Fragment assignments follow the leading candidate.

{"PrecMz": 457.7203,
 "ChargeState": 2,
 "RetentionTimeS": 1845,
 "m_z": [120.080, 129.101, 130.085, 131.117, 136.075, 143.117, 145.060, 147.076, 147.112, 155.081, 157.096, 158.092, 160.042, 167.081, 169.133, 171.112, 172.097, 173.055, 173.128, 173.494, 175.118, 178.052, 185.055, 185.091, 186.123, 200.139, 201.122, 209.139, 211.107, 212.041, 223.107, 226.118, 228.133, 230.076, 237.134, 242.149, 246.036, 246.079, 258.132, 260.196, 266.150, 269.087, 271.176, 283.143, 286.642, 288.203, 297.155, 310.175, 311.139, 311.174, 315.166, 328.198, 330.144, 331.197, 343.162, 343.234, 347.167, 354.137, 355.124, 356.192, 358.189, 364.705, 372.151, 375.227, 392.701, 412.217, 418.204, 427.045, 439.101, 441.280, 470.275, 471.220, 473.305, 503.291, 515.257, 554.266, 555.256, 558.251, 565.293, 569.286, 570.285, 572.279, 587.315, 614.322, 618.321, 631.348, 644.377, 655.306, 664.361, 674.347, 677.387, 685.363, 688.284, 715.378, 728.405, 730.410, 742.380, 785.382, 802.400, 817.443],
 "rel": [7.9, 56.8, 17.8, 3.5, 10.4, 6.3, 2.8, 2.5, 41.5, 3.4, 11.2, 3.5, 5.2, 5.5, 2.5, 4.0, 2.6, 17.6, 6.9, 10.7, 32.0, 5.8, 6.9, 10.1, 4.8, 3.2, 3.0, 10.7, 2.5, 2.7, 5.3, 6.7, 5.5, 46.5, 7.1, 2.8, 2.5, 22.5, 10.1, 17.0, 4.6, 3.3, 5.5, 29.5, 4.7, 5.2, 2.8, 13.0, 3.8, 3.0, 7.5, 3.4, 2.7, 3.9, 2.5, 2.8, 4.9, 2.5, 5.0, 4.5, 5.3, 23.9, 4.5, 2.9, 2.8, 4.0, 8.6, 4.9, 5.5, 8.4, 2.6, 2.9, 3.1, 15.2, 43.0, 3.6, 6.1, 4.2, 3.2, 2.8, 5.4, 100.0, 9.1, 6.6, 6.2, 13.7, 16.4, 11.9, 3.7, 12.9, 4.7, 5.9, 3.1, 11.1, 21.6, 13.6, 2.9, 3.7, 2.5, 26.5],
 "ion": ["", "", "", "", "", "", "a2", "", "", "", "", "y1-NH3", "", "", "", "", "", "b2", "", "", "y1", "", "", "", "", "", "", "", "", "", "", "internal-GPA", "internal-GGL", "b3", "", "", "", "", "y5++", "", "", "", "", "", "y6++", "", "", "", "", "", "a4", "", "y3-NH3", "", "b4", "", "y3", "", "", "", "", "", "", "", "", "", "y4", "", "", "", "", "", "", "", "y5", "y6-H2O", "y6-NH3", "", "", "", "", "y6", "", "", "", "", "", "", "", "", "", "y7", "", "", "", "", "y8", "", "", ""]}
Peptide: DGGLGPAGDR 99%
Modifications: none
Molecular formula: C36H59N13O15
Calculated mass: 913.4254 Da
Explained intensity: 32%
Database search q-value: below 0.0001
Taxon: Mus musculus
Neutral mass: 913.426 Da
Stretches of unproven order: D1-G2, G8-D9

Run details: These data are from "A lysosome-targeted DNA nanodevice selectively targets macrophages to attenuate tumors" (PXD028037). The sample was taken from Mus musculus. Protease: trypsin. Spectra were acquired by HCD fragmentation; the instrument was Orbitrap Fusion Lumos.